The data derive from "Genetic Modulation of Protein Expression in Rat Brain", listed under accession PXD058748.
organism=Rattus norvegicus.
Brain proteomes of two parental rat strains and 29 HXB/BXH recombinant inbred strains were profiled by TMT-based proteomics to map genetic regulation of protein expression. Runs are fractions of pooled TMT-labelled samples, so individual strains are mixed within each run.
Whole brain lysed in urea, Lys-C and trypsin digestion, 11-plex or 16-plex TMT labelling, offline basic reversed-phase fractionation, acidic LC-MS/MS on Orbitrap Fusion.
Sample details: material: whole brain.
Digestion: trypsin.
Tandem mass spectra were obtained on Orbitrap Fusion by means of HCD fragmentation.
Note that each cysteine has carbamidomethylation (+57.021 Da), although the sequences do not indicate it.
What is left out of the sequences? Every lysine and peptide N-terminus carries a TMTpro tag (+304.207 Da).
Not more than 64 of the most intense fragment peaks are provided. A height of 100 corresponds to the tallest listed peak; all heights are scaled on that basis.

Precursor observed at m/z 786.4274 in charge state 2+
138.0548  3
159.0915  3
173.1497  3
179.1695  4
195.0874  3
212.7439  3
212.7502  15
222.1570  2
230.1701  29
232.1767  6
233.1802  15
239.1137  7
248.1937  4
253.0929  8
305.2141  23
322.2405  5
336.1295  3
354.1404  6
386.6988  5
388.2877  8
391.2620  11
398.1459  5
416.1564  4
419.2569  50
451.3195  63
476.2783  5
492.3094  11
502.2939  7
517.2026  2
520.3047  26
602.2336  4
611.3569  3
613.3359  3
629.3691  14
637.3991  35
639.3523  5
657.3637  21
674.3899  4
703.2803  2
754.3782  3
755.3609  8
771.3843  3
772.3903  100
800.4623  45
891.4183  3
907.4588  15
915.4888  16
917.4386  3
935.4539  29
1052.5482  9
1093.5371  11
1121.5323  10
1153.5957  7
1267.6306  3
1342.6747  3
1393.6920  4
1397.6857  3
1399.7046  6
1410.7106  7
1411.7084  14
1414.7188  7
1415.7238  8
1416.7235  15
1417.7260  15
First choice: NTHDYWK
Match probability: 0.99
Mods: only the fixed ones | Theoretical neutral mass: 1570.8389 Da | Share of listed intensity explained: 73% | Backbone bonds with an ion: 6 of 6 | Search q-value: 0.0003 | Source protein: inorganic diphosphatase (Ppa1, Q499R7) | Location: 264-270 | Residues whose order the peaks leave open: none
Peak identities: 159.0915 imm. W, 239.1137 internal TH, 253.0929 internal HD, 305.2141 intact tag, 336.1295 internal THD-H2O, 354.1404 internal THD, 386.6988 b4^2+, 391.2620 a1, 416.1564 internal HDY, 419.2569 b1, 451.3195 y1, 492.3094 a2, 502.2939 b2-H2O, 517.2026 internal THDY, 520.3047 b2, 602.2336 internal HDYW, 629.3691 a3, 637.3991 y2, 639.3523 b3-H2O, 657.3637 b3, 754.3782 b4-H2O, 755.3609 b4-NH3, 772.3903 b4, 800.4623 y3, 907.4588 a5, 915.4888 y4, 917.4386 b5-H2O, 935.4539 b5, 1052.5482 y5, 1093.5371 a6, 1121.5323 b6, 1153.5957 y6